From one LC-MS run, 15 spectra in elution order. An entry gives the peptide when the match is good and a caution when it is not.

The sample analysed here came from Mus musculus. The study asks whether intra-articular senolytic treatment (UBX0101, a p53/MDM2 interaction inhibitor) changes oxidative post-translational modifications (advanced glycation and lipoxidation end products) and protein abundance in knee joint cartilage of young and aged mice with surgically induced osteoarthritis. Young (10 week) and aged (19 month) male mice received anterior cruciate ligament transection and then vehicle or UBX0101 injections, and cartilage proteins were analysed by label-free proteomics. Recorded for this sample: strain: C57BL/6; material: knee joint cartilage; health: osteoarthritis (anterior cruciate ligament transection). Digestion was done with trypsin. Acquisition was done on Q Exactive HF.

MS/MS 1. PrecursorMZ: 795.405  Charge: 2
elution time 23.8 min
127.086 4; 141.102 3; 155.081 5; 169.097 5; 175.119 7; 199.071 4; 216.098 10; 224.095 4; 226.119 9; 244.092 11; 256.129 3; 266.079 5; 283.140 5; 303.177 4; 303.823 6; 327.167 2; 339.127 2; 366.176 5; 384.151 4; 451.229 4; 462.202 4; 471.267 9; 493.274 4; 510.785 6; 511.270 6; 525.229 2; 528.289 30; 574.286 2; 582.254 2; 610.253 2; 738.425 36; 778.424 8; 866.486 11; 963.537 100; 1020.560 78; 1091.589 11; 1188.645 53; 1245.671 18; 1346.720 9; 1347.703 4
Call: (cam)-GETGPAGPAGPIGPAGAR
Reliability: medium, 65%
Close rivals: GE(cam)TGPAGPAGPIGPAGAR, very low, 5%
The site of the modification is ambiguous.
Marked peaks (top candidate): 127.086 int(GP-CO), 141.102 int(PA-CO), 155.081 int(GP), 169.097 int(PA), 175.119 y1, 216.098 a2, 226.119 int(GPA), 244.092 b2, 256.129 int(TGP), 283.140 int(GPAG), 303.177 y3, 327.167 int(TGPA), 384.151 b4-H2O, 451.229 int(PAGPAG), 471.267 y5, 493.274 int(PAGPIG), 510.785 y12 2+, 528.289 y6, 738.425 y8, 778.424 y9-NH3, 866.486 y10, 963.537 y11, 1020.560 y12, 1091.589 y13, 1188.645 y14, 1245.671 y15, 1346.720 y16

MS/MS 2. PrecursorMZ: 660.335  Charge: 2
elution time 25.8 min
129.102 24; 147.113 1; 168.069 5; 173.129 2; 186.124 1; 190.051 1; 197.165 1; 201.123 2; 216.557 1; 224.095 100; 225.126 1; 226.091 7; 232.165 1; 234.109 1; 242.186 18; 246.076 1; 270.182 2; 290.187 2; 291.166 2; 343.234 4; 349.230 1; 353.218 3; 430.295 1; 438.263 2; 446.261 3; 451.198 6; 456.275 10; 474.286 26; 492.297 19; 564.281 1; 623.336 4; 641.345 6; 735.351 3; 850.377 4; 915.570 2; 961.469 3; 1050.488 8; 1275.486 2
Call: (cam)-VITVDGNIC(cam)SGK
Reliability: medium, 70%
Marked peaks: 129.102 a1, 147.113 y1, 186.124 y2-H2O, 242.186 a2, 270.182 b2, 291.166 y3, 343.234 a3, 353.218 b3-H2O, 451.198 y4, 564.281 y5, 735.351 y7, 850.377 y8, 1050.488 y10

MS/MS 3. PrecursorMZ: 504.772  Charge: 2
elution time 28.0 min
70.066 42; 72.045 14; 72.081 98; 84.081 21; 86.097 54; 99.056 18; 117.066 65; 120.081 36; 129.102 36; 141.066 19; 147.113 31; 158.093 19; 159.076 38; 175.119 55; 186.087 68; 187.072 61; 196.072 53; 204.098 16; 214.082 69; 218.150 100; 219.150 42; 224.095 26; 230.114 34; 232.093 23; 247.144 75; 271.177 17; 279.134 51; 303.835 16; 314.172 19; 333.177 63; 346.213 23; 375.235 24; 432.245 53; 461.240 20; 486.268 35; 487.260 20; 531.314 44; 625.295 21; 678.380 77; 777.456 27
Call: (cam)-SSVFVVDAK
Reliability: medium, 70%
Marked peaks: 72.081 imm. V, 84.081 imm. K-NH3, 117.066 a1, 120.081 imm. F, 129.102 y1-H2O, 147.113 y1, 159.076 int(DA-CO), 187.072 int(DA), 204.098 a2, 214.082 b2-H2O, 218.150 y2, 219.150 int(VF-CO), 232.093 b2, 247.144 int(VF), 314.172 int(VVD), 333.177 y3, 346.213 int(VFV), 432.245 y4, 461.240 int(FVVD), 531.314 y5, 678.380 y6, 777.456 y7

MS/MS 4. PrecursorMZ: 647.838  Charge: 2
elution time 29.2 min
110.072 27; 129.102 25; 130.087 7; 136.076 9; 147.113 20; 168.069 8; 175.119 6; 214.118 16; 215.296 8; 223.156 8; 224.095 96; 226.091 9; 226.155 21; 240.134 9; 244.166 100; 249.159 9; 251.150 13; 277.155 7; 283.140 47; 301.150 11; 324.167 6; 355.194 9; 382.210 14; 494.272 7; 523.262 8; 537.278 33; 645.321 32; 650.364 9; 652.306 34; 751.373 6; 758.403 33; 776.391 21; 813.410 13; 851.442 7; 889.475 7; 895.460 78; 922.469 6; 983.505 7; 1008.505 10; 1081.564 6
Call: (carb)-GISVHISNAEPK
Reliability: fairly high, 85%
Matched intensity: 66%
Marked peaks: 110.072 imm. H, 129.102 y1-H2O, 130.087 y1-NH3, 147.113 y1, 214.118 b2, 223.156 int(HI-CO), 226.155 y2-H2O, 244.166 y2, 251.150 int(HI), 283.140 b3-H2O, 301.150 b3, 324.167 int(SVH), 355.194 y3-H2O, 382.210 b4-H2O, 537.278 b5, 645.321 y6, 650.364 b6, 758.403 y7, 851.442 b8, 895.460 y8, 922.469 b9, 1081.564 y10

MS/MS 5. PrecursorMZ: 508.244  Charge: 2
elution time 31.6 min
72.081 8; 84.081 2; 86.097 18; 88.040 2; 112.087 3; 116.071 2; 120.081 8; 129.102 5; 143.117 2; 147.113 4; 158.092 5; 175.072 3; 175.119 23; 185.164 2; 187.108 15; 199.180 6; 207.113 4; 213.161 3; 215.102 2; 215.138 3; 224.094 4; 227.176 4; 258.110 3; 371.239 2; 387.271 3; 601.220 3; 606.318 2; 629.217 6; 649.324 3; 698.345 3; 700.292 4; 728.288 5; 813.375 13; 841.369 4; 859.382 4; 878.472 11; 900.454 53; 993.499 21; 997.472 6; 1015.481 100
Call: DSFQEVLR and a sodium ion in place of a proton (+21.982 Da), position not fixed by the fragments
Reliability: fairly high, 90%
Marked peaks: 72.081 imm. V, 86.097 imm. L/I, 88.040 a1, 112.087 imm. R-NH3, 120.081 imm. F, 158.092 y1-NH3, 175.072 a2, 175.119 y1, 387.271 y3, 601.220 a5, 629.217 b5, 649.324 y5-NH3, 700.292 a6, 728.288 b6, 813.375 a7, 841.369 b7, 900.454 y7, 1015.481 prec

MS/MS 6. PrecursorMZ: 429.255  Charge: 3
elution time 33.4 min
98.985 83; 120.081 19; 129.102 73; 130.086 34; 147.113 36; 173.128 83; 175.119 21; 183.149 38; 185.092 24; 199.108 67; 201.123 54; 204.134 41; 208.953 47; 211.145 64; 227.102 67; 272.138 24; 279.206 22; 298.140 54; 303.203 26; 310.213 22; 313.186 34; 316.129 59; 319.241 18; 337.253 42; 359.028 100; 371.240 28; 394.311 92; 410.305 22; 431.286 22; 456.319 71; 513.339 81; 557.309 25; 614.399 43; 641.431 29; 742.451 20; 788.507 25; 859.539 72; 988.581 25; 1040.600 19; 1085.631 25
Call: ISPEAFK(cam)PLVK
Reliability: low, 50%
Marked peaks: 120.081 imm. F, 129.102 y1-H2O, 130.086 y1-NH3, 147.113 y1, 173.128 a2, 201.123 b2, 298.140 int(PEA), 310.213 int(PLV), 456.319 y4, 641.431 y5, 788.507 y6, 859.539 y7, 988.581 y8, 1085.631 y9

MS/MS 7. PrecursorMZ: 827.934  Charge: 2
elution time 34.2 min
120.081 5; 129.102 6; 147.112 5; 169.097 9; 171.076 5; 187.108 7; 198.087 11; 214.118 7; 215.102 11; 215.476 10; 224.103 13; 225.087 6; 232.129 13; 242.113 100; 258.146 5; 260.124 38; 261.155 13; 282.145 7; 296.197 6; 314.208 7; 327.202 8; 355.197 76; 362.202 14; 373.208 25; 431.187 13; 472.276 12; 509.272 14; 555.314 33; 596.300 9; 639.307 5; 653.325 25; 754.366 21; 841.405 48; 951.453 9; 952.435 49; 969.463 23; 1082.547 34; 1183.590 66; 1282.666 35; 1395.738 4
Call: (cam)-TTLVTIQSTGSFSQK
Reliability: medium, 65%
Marked peaks: 120.081 imm. F, 129.102 y1-H2O, 147.112 y1, 232.129 a2, 242.113 b2-H2O, 258.146 y2-NH3, 260.124 b2, 296.197 int(TLV-H2O), 314.208 int(TLV), 355.197 b3-H2O, 362.202 y3, 373.208 b3, 472.276 b4, 509.272 y4, 555.314 b5-H2O, 596.300 y5, 653.325 y6, 754.366 y7, 841.405 y8, 951.453 y9-H2O, 952.435 y9-NH3, 969.463 y9, 1082.547 y10, 1183.590 y11, 1282.666 y12, 1395.738 y13

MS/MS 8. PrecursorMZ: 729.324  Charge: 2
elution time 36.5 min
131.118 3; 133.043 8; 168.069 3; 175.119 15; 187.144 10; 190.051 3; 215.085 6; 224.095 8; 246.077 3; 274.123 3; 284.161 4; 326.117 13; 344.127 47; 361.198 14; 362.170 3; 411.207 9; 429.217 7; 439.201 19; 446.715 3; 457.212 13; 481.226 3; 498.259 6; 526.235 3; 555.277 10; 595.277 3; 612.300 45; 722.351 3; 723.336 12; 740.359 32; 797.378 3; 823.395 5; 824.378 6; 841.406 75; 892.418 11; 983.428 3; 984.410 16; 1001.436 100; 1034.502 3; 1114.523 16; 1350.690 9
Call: C(pyrocam)VTLC(cam)TQGGHWR
Reliability: medium, 70%
Marked peaks: 133.043 imm. C(cam), 175.119 y1, 215.085 a2, 274.123 int(LC(cam)), 326.117 b3-H2O, 344.127 b3, 361.198 y2, 362.170 y6-NH3 2+, 429.217 a4, 439.201 b4-H2O, 457.212 b4, 481.226 y3-NH3, 498.259 y3, 555.277 y4, 595.277 y5-NH3, 612.300 y5, 723.336 y6-NH3, 740.359 y6, 823.395 y7-H2O, 824.378 y7-NH3, 841.406 y7, 983.428 y8-H2O, 984.410 y8-NH3, 1001.436 y8, 1114.523 y9

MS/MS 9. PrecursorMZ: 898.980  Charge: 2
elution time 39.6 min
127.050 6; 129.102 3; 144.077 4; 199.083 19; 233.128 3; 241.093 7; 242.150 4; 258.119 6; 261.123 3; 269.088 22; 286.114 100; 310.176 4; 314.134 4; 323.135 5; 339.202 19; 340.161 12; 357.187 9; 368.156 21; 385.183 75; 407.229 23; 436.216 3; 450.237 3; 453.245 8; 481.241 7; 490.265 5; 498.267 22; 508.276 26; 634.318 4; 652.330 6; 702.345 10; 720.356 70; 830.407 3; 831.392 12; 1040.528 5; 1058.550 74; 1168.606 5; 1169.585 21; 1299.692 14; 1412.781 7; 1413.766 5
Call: (cam)-NNVILQPLQPDTPYK
Reliability: medium, 70%
Marked peaks: 129.102 y1-H2O, 144.077 a1, 233.128 int(PY-CO), 242.150 int(LQ), 258.119 a2, 261.123 int(PY), 269.088 b2-NH3, 286.114 b2, 310.176 y2, 314.134 int(PDT), 339.202 int(LQP), 357.187 a3, 368.156 b3-NH3, 385.183 b3, 407.229 y3, 481.241 b4-NH3, 490.265 y4-H2O, 498.267 b4, 508.276 y4, 652.330 int(PLQPDT), 702.345 y6-H2O, 720.356 y6, 830.407 y7-H2O, 831.392 y7-NH3, 1058.550 y9, 1168.606 y10-H2O, 1169.585 y10-NH3, 1299.692 y11, 1412.781 y12

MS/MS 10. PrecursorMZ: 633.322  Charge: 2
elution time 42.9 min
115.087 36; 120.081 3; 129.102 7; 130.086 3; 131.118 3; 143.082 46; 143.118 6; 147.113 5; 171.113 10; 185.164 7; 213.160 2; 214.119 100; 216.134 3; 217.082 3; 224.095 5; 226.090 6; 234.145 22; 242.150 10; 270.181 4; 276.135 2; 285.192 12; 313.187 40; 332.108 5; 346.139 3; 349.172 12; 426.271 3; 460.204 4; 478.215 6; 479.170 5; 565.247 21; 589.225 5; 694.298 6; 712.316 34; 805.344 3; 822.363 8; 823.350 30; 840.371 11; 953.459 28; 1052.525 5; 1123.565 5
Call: (carb)-VAVIQFSEDSK
Reliability: fairly high, 90%
Matched intensity: 94%
Marked peaks: 115.087 a1, 120.081 imm. F, 129.102 y1-H2O, 130.086 y1-NH3, 143.082 b1, 143.118 int(AV-CO), 147.113 y1, 171.113 int(AV), 185.164 int(VI-CO), 213.160 int(VI), 214.119 b2, 216.134 y2-H2O, 217.082 int(SE), 234.145 y2, 242.150 int(IQ), 276.135 int(QF), 285.192 a3, 313.187 b3, 332.108 int(SED), 349.172 y3, 426.271 b4, 460.204 y4-H2O, 478.215 y4, 565.247 y5, 694.298 y6-H2O, 712.316 y6, 822.363 y7-H2O, 823.350 y7-NH3, 840.371 y7, 953.459 y8, 1052.525 y9, 1123.565 y10

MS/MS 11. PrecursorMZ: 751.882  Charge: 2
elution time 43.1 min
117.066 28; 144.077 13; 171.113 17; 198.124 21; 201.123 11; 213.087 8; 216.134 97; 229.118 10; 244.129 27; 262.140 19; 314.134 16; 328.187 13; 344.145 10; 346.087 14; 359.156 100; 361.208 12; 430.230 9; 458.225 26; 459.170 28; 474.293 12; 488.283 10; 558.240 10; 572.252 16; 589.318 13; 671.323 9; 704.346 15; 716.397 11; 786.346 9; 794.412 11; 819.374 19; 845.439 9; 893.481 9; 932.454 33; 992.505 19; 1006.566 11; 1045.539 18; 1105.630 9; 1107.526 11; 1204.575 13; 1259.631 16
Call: (cam)-SVDVILDDDLVDK
Reliability: medium, 70%
Marked peaks: 117.066 a1, 201.123 int(LD-CO), 216.134 a2, 229.118 int(LD), 244.129 b2, 262.140 y2, 328.187 int(DVI), 344.145 int(LDD), 346.087 int(DDD), 359.156 b3, 361.208 y3, 430.230 a4, 458.225 b4, 459.170 int(LDDD), 474.293 y4, 589.318 y5, 704.346 y6, 819.374 y7, 932.454 y8, 1045.539 y9, 1259.631 y11

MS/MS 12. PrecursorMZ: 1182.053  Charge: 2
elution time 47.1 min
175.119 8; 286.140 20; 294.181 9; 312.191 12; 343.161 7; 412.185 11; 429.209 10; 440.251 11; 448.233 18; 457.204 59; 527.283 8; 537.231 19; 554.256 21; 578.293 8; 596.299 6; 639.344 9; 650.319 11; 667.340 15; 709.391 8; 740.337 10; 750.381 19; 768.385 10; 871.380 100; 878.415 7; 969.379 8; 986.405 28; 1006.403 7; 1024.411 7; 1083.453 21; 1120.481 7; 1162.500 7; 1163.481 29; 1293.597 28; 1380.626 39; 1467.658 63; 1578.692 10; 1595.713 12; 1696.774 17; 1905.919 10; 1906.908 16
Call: (cam)-LDGNPLTQSSLPPDMYEC(cam)LR
Reliability: medium, 75%
Marked peaks: 175.119 y1, 286.140 b2, 294.181 int(PLT-H2O), 312.191 int(PLT), 343.161 b3, 429.209 a4, 440.251 int(PLTQ), 448.233 y3, 457.204 b4, 527.283 int(PLTQS), 537.231 b5-NH3, 554.256 b5, 639.344 a6, 650.319 b6-NH3, 667.340 b6, 740.337 y5, 750.381 b7-H2O, 768.385 b7, 871.380 y6, 969.379 y7-NH3, 986.405 y7, 1083.453 y8, 1162.500 y9-H2O, 1163.481 y9-NH3, 1293.597 y10, 1380.626 y11, 1467.658 y12, 1578.692 y13-NH3, 1595.713 y13, 1696.774 y14, 1906.908 y16

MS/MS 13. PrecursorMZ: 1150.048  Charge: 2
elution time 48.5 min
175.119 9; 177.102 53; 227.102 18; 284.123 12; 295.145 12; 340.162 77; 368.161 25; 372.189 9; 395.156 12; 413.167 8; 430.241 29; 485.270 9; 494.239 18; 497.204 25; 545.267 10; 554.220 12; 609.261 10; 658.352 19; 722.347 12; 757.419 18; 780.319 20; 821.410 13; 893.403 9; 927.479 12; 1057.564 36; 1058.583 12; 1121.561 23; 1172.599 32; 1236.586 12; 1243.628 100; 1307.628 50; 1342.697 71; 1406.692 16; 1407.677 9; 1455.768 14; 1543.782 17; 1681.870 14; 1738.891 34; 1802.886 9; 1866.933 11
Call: (cam)-FYEGPELVADSNVVLDTAM(ox)R
Reliability: medium, 75%
Marked peaks: 175.119 y1, 177.102 a1, 227.102 int(PE), 284.123 int(EGP), 340.162 a2, 368.161 b2, 413.167 int(EGPE), 430.241 y4-CH4SO, 494.239 y4, 497.204 b3, 545.267 y5-CH4SO, 554.220 b4, 609.261 y5, 658.352 y6-CH4SO, 722.347 y6, 757.419 y7-CH4SO, 780.319 b6, 821.410 y7, 893.403 b7, 1057.564 y10-CH4SO, 1121.561 y10, 1236.586 y11, 1243.628 y12-CH4SO, 1307.628 y12, 1342.697 y13-CH4SO, 1406.692 y13, 1455.768 y14-CH4SO, 1681.870 y16-CH4SO, 1738.891 y17-CH4SO, 1802.886 y17

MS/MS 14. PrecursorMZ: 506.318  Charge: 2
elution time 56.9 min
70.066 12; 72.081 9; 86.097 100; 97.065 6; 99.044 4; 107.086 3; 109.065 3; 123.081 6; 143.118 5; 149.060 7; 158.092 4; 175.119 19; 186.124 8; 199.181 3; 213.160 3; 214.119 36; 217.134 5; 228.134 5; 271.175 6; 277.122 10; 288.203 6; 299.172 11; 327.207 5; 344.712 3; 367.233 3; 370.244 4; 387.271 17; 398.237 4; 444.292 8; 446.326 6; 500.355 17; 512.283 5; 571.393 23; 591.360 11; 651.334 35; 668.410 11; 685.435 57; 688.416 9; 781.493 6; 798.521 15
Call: (carb)-GLLNAIVIR
Reliability: fairly high, 85%
Matched intensity: 72%
Marked peaks: 72.081 imm. V, 86.097 imm. L/I, 158.092 y1-NH3, 175.119 y1, 186.124 a2, 213.160 int(IV), 214.119 b2, 228.134 int(LN), 271.175 y2-NH3, 288.203 y2, 299.172 int(LNA), 327.207 b3, 370.244 y3-NH3, 387.271 y3, 398.237 int(NAIV), 500.355 y4, 512.283 b5, 571.393 y5, 668.410 y6-NH3, 685.435 y6, 781.493 y7-NH3, 798.521 y7

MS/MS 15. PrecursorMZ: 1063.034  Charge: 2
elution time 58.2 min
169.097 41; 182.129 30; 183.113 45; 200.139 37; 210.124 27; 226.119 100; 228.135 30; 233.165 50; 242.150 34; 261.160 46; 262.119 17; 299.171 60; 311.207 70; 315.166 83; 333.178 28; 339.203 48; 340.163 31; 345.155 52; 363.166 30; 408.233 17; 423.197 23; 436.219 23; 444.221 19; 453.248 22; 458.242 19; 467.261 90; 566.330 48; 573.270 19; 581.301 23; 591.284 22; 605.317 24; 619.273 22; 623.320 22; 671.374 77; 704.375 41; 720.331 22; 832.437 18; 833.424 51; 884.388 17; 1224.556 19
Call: FIFNTVGAFDEVNPAGIQVS
Reliability: fairly high, 90%
Matched intensity: 65%
Marked peaks: 226.119 int(PAG), 228.135 int(VGA), 233.165 a2, 242.150 int(AGI), 261.160 b2, 299.171 int(GIQ), 315.166 y3-H2O, 333.178 y3, 339.203 int(PAGI), 340.163 int(NPAG), 345.155 int(FNT-H2O), 363.166 int(FNT), 408.233 b3, 467.261 int(PAGIQ), 566.330 int(PAGIQV), 623.320 b5, 671.374 y7, 704.375 b6-H2O, 832.437 b8-H2O, 833.424 b8-NH3, 1224.556 b11-NH3